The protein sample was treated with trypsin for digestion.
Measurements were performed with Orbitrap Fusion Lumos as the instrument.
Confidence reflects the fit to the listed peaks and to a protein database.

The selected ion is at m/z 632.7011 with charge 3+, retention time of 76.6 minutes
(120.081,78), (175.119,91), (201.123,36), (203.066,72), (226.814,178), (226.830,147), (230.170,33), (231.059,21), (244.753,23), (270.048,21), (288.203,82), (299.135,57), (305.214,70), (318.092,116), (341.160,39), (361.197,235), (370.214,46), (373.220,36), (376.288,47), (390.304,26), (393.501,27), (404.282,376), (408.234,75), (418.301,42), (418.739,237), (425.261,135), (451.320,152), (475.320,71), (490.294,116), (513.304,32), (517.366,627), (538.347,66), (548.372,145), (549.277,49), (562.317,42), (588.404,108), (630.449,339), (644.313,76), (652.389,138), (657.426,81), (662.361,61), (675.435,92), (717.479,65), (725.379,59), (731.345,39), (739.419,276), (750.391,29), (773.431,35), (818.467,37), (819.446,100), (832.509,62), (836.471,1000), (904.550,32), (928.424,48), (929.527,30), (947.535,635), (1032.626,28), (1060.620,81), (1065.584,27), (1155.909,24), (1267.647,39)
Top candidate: (+304.21)-VLLSDDLPSNIHLR
Conf.: very high
PTMs: a TMTpro tag on the N-terminus
Chemical formula: C78[13C]7H143N21[15N]2O25
Calculated mass: 1895.0801 Da
Matched intensity: 70%
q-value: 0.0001
Measured neutral mass: 1895.081 Da
Annotated peaks: 175.119 is y(1), 201.123 is int LS, 203.066 is int SD, 231.059 is int DD, 288.203 is y(2), 299.135 is int PSN, 305.214 is cleaved tag, 318.092 is int SDD, 370.214 is y(6)^2, 376.288 is a(1), 404.282 is b(1), 408.234 is y(3)-NH3, 418.739 is y(7)^2, 425.261 is y(3), 517.366 is b(2), 538.347 is y(4), 549.277 is int PSNIH, 630.449 is b(3), 652.389 is y(5), 662.361 is int PSNIHL, 717.479 is b(4), 739.419 is y(6), 818.467 is y(7)-H2O, 819.446 is y(7)-NH3, 832.509 is b(5), 836.471 is y(7), 929.527 is b(6)-H2O, 947.535 is b(6), 1032.626 is a(7), 1060.620 is b(7)